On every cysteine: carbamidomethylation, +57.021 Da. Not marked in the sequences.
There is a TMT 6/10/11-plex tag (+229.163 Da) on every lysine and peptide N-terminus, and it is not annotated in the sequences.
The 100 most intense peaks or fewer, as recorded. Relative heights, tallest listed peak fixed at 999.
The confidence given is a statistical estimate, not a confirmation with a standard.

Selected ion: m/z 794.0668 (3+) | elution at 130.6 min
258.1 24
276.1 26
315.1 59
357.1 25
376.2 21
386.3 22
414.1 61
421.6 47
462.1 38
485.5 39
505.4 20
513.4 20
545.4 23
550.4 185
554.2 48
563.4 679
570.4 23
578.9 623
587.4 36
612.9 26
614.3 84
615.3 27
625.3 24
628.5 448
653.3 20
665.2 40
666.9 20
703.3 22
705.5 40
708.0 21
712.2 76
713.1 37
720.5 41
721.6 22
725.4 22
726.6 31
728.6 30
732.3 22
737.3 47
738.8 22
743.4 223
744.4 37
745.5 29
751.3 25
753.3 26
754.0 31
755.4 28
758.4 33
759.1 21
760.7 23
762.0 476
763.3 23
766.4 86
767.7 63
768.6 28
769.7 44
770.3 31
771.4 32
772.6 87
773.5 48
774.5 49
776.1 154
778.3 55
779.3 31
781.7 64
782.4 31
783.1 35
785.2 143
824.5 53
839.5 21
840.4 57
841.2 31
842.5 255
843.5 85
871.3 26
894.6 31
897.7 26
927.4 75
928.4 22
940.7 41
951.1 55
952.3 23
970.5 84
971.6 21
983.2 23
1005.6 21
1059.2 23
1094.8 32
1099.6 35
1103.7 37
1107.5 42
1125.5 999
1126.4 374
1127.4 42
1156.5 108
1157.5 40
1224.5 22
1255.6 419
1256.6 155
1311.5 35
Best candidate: DIEGVVQEGVPTSQSYSEAR 99%
Mods: only the fixed ones; Formula: C98[13C]4H163N26[15N]O38; Monoisotopic mass: 2379.1757 Da; Intensity explained: 68%; From protein: Nesprin-2 (Syne2, Q6ZWQ0); Organism: Mus musculus; Precursor neutral mass: 2379.179 Da
Fragment ions: 462.1 [y4], 625.3 [y5 +Y], 712.2 [y6 +S], 840.4 [y7 +Q], 927.4 [y8 +S], 1125.5 [y10 +PT], 563.4 [y10^2+], 1224.5 [y11 +V], 612.9 [y11^2+], 743.4 [b5], 842.5 [b6 +V], 970.5 [b7 +Q], 1099.6 [b8 +E], 550.4 [b8^2+], 1156.5 [b9 +G], 578.9 [b9^2+], 1255.6 [b10 +V], 628.5 [b10^2+], 824.5 [b6-18], 762.0 [b13-18^2+], 713.1 [y6 isotope], 744.4 [b5 isotope], 841.2 [y7 isotope], 843.5 [b6 isotope], 928.4 [y8 isotope], 971.6 [b7 isotope], 1126.4 [y10 isotope], 1157.5 [b9 isotope], 1256.6 [b10 isotope]

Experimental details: The biological material was derived from Mus musculus. The study tests whether alternative complement pathway factor B (Cfb) is needed for sub-RPE deposit formation in Efemp1 R345W knock-in mice, a model with features of age-related macular degeneration. Eye proteomes from aged mice of different genotypes were compared by TMT11 multiplexed quantitative proteomics. All runs are fractions of one pooled labelled sample. The enzyme used for digestion was trypsin. Setup: Orbitrap Fusion Lumos, CID. Fragment tolerance: 0.5 m/z.